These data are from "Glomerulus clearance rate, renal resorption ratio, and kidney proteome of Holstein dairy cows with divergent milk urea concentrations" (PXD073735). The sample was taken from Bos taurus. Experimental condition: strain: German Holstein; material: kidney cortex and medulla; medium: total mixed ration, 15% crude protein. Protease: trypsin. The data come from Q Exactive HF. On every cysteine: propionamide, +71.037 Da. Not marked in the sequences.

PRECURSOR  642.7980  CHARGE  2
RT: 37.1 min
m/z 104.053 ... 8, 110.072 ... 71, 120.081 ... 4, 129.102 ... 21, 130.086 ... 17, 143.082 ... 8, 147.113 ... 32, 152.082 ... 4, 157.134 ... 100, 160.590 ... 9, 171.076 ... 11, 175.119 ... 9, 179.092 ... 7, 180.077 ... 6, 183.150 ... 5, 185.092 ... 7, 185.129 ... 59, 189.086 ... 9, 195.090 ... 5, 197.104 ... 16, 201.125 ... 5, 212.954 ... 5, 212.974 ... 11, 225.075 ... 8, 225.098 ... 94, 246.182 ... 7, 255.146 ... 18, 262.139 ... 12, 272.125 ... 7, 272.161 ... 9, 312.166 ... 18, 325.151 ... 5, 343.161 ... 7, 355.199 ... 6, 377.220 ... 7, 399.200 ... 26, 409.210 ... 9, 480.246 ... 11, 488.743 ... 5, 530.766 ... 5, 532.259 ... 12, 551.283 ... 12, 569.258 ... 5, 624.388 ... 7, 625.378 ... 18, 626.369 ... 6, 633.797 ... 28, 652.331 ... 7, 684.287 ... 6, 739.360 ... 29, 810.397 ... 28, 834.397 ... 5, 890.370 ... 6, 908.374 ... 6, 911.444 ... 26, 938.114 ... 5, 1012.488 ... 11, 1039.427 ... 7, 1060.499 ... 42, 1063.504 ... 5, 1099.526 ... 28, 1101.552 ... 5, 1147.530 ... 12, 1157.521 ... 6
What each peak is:
147.11	y1+
246.18	y2+
377.22	y3+
834.40	y7+
1060.50	y9+
1147.53	y10+
225.10	b2+
908.37	b8+
129.10	y1-H2O+
130.09	y1-NH3+
890.37	b8-H2O+
197.10	a2+
633.80	parent-H2O++
343.16	internal-NLD
569.26	internal-PENLD
684.29	internal-PENLDD
104.05	immonium M
110.07	immonium H
Candidate peptides: {"HSPENLDDMVK": "99%"}
Modified residues: none
Theoretical neutral mass: 1283.5816 Da
Precursor error: -0.1 ppm
Matched intensity: 39%
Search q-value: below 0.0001
Protein: Complex I assembly factor ACAD9, mitochondrial (ACAD9, A0A3Q1MP25)
Protein positions: 588-598
Species: Bos taurus
Observed mass: 1283.581 Da
Stretches of unproven order: P3-E4, N5-D8
Another precursor seems to contribute: ALSTTASTAAFDK/2 at m/z 642.33, with b2+ 185.13, y2+ 262.14, b3+ 272.16, y3+ 409.21, y4+ 480.25, y5+ 551.28, y6+ 652.33, y7+ 739.36, y8+ 810.40, y9+ 911.44, y10+ 1012.49, y11+ 1099.53